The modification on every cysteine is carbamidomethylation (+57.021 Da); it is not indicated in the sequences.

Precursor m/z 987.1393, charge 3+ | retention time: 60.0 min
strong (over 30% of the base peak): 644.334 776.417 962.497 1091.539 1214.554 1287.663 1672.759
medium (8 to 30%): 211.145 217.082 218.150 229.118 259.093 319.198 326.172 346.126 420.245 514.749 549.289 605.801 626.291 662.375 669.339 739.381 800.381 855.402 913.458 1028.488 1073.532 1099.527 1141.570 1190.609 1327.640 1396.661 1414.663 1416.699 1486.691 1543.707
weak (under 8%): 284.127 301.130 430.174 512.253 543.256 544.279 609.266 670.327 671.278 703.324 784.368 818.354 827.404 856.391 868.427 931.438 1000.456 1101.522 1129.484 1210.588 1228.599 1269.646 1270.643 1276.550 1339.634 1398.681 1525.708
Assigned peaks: 218.15 y2, 319.20 y3, 420.25 y4, 549.29 y5, 662.38 y6, 776.42 y7, 962.50 y8, 1091.54 y9, 1190.61 y10, 1287.66 y11, 644.33 y11(2+), 1416.70 y12, 284.13 b3, 544.28 b5, 855.40 b8, 1099.53 b10, 1214.55 b11, 1327.64 b12, 1414.66 b13, 1543.71 b14, 1672.76 b15, 1073.53 y9-H2O, 1269.65 y11-H2O, 1270.64 y11-NH3, 1398.68 y12-H2O, 1396.66 b13-H2O, 1525.71 b14-H2O, 827.40 a8, 211.15 internal PL, 217.08 internal SE, 229.12 internal ID, 259.09 internal EE, 301.13 internal WN, 326.17 internal EPV, 346.13 internal SEE, 430.17 internal EWN, 512.25 internal PVEW, 543.26 internal EWNI, 626.29 internal PVEWN, 669.34 internal PLFSSH, 739.38 internal PVEWNI
Hits:
#1 GEPLFSSHMIDLSEEPVEWNIETTAK (secure, 99%)
Mods: none; Elemental formula: C131H199N31O45S; Calculated mass: 2958.3957 Da; Mass error: +0.1 ppm; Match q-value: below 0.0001; Source protein: Fructose-bisphosphate aldolase (FUG_LOCUS55383, A0A2H3FZY5); Position in protein: 135-160; Organism: Gibberella zeae

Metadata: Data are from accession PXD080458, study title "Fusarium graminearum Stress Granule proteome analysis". Sample: Fusarium graminearum. Conditions of this sample: extract: stress granule-enriched fraction. Digestion enzyme: trypsin. The data come from Q Exactive.